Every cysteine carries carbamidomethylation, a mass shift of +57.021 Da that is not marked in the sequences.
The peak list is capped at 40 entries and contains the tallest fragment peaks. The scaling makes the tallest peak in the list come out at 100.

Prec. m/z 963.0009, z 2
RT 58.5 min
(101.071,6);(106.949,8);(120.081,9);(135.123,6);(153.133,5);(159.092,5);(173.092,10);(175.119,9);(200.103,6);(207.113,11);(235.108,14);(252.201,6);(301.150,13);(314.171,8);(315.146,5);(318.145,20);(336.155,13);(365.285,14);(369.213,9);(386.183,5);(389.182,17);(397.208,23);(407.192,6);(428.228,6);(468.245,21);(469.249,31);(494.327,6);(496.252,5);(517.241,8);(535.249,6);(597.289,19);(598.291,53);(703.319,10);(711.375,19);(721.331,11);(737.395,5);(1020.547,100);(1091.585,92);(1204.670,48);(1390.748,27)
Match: SFTAQWIAPSVQLTGYR, 0.99
PTMs: none
Intensity explained: 69%
Bond coverage: 10 of 16
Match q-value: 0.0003
Observed mass: 1923.987 Da
Specificity: one end was not made by the enzyme
Order not shown by the fragments: S1-F2, P9-V11, Q12-L13, T14-Y16
Fragment matches: 175.119 = y1 | 496.252 = y4 | 737.395 = y6 | 1020.547 = y9 | 1091.585 = y10 | 1204.670 = y11 | 1390.748 = y12 | 235.108 = b2 | 336.155 = b3 | 407.192 = b4 | 535.249 = b5 | 721.331 = b6 | 318.145 = b3-18 | 389.182 = b4-18 | 517.241 = b5-18 | 703.319 = b6-18 | 207.113 = a2 | 173.092 = int. TA | 200.103 = int. AQ | 301.150 = int. TAQ | 315.146 = int. QW | 369.213 = int. IAPS | 386.183 = int. AQW | 428.228 = int. QWI | 101.071 = immonium Q | 120.081 = immonium F | 159.092 = immonium W

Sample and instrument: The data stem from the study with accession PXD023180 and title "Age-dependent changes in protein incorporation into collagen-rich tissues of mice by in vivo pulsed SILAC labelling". Sampled organism(s): Mus musculus. Conditions of this sample: treatment: pulsed SILAC heavy lysine diet. Proteins were cut into peptides with trypsin. Fragmentation | HCD.